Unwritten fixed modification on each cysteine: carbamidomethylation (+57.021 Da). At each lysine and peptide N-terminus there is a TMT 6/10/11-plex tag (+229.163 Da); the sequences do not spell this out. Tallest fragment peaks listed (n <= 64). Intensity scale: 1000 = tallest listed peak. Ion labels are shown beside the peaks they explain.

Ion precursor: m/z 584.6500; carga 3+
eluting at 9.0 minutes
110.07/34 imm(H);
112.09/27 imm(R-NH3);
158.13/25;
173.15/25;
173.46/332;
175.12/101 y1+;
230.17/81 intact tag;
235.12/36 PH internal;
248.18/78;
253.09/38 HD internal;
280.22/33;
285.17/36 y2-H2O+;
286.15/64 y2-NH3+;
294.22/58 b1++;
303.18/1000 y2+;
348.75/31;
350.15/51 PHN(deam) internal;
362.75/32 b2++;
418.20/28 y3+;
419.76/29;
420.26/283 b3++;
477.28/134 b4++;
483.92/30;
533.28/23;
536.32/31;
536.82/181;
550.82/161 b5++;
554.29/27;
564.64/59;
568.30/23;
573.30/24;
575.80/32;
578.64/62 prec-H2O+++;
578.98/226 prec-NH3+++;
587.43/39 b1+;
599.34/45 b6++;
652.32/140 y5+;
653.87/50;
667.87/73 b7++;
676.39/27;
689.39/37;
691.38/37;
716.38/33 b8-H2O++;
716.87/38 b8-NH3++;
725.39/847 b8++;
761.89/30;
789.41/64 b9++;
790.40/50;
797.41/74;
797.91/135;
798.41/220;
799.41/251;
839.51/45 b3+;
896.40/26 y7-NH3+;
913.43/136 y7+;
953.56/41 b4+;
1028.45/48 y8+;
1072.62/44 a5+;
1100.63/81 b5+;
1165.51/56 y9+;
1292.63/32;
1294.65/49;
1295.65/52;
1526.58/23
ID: KHDNFPHN(deam)QR
Estimated probability: 99%
Molecular formula: C71[13C]8H120N22[15N]2O21
Intensity explained: 67%
Backbone bonds with an ion: 9 of 9
Protein match: Translin-associated protein X (TSNAX, Q99598)
Location: 14-23
Observed mass: 1750.928 Da
Residues whose order the peaks leave open: none

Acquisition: The sample is from Homo sapiens. Experimental condition: material: sperm from semen; clinical group: normal. Protease for the digest: trypsin. Spectra from Orbitrap Fusion, fragmentation method HCD.